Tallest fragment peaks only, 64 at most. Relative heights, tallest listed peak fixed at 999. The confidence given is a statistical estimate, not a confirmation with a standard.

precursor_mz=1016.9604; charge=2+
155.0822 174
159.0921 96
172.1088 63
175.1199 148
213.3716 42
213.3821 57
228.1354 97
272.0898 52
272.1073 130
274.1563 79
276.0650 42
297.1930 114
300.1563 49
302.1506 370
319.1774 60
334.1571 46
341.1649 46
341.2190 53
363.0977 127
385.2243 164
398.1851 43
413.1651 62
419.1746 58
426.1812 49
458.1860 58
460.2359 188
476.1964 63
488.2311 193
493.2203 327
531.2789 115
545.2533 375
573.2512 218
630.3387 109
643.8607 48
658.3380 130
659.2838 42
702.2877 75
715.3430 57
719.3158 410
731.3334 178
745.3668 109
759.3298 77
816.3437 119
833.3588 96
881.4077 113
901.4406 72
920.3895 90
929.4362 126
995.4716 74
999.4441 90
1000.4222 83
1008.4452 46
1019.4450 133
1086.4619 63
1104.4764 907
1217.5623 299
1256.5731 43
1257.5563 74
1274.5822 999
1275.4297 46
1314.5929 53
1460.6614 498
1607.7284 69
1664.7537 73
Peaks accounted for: 175.12 y1; 493.22 y4; 719.32 y6; 833.36 y7; 920.39 y8; 1104.48 y10; 1217.56 y11; 1274.58 y12; 1460.66 y13; 1607.73 y14; 1664.75 y15; 881.41 y16(2+); 272.11 b2; 426.18 b4; 573.25 b5; 759.33 b6; 816.34 b7; 929.44 b8; 1314.59 b12; 419.17 y3-NH3; 476.20 y4-NH3; 702.29 y6-NH3; 1000.42 y9-NH3; 1086.46 y10-H2O; 1256.57 y12-H2O; 1257.56 y12-NH3; 999.44 b9-NH3; 341.16 a3; 398.19 a4; 545.25 a5; 731.33 a6; 901.44 a8; 1008.45 p-NH3(2+); 155.08 internal-PG; 302.15 internal-PGF; 334.16 internal-FW; 488.23 internal-PGFW; 658.34 internal-PGFWGL; 159.09 imm W
First choice: C[Pyro-carbamidomethyl]KPGFWGLSPSNPEGC[Carbamidomethyl]TR
Confidence in the match: 75%
Other possibilities: -

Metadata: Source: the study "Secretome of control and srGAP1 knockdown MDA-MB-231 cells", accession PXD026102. The material is from Homo sapiens. The study asks how knockdown of the Rho GTPase-activating protein srGAP1 changes the proteins secreted by MDA-MB-231 breast cancer cells, in relation to metastasis. Conditioned media from control and srGAP1 shRNA knockdown cells were compared by label-free proteomics, with three biological replicates each measured in technical duplicate. Recorded for this sample: strain: MDA-MB-231; material: conditioned medium (secretome); health: breast cancer; time: 48 h conditioning. Digestion: trypsin. The spectra were recorded on Q Exactive HF.